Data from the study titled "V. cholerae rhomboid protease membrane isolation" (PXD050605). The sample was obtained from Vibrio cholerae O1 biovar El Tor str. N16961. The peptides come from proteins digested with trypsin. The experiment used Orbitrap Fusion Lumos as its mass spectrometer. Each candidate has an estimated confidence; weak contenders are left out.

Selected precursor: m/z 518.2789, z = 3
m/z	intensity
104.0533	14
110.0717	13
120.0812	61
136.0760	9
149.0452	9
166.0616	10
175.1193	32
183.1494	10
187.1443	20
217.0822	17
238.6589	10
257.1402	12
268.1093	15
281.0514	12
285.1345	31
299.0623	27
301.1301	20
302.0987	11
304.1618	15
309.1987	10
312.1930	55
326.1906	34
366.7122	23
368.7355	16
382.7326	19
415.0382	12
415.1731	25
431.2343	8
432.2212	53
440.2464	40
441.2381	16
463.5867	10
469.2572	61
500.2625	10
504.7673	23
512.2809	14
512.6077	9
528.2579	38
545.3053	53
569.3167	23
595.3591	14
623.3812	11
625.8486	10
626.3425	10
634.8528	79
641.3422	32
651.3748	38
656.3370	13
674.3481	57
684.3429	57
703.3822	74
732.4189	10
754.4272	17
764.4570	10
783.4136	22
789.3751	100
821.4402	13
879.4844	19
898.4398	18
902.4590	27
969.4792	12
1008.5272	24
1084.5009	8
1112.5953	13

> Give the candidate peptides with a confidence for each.
FHRPILDELQER
Match probability: 99%

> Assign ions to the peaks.
175.12: y(1), 304.16: y(2), 432.22: y(3), 545.31: y(4), 674.35: y(5), 789.38: y(6), 902.46: y(7), 1112.60: y(9), 634.85: y(10)^2+, 703.38: y(11)^2+, 469.26: y(11)^3+, 285.13: b(2), 441.24: b(3), 651.37: b(5), 326.19: b(5)^2+, 764.46: b(6), 382.73: b(6)^2+, 879.48: b(7), 440.25: b(7)^2+, 1008.53: b(8), 504.77: b(8)^2+, 656.34: y(5)-18, 625.85: y(10)-18^2+, 626.34: y(10)-17^2+, 257.14: a(2), 623.38: a(5), 512.28: p-18^3+, 512.61: p-17^3+, 110.07: imm(H), 120.08: imm(F)